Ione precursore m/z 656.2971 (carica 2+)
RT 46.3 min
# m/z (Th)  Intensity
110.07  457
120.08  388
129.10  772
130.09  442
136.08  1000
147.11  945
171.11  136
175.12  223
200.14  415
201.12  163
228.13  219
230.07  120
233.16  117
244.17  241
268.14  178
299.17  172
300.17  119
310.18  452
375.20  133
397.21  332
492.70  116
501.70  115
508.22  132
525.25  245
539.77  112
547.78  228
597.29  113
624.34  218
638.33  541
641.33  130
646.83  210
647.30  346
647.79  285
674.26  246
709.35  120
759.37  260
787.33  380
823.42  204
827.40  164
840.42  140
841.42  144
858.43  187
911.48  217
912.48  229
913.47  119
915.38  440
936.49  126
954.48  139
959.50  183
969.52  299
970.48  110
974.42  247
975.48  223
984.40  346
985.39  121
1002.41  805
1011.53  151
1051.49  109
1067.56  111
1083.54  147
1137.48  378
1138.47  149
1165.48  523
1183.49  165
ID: (pyro)-QRQEIC(mmts)QSYK (confidence 99%)
PTMs: cyclisation to pyroglutamate on the N-terminus and methylthio (MMTS) blocking on C6; Molecular formula: C54H86N16O18S2; Monoisotopic mass: 1310.5747 Da; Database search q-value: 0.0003; Observed mass: 1310.580 Da
Peak labels: 147.11: y1 | 310.18: y2 | 397.21: y3 | 674.26: y5 | 268.14: b2 | 638.33: b5 | 787.33: b6 | 915.38: b7 | 1002.41: b8 | 501.70: b8(2+) | 1165.48: b9 | 129.10: y1-18 | 130.09: y1-17 | 508.22: b4-17 | 984.40: b8-18 | 985.39: b8-17 | 974.42: a8 | 1137.48: a9 | 136.08: imm(Y)

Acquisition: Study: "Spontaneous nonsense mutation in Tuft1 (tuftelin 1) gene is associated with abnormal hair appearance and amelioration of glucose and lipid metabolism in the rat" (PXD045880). Origin (species): Rattus norvegicus. Sample conditions: strain: BXH6 recombinant inbred; material: liver; genotype: wild type. Proteins were cut into peptides with trypsin. Measured on Orbitrap Exploris 480 (HCD).